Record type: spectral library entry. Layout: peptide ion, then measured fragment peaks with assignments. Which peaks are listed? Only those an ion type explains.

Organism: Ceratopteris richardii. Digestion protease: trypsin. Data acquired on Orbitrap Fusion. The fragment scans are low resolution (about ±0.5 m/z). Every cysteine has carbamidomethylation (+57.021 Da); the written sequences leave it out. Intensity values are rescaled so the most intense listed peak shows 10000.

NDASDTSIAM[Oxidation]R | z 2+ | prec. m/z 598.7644
#1 230.15 1214 b2+
#2 301.12 1408 b3+
#3 393.23 1775 y3+
#4 506.17 1459 y4+
#5 589.68 10000 prec-H2O++
#6 694.36 1363 y6+
#7 809.44 1701 y7+
#8 896.42 3994 y8+
#9 897.43 1381 y8+ 13C
#10 967.45 1707 y9+
Posterior probability: 0.99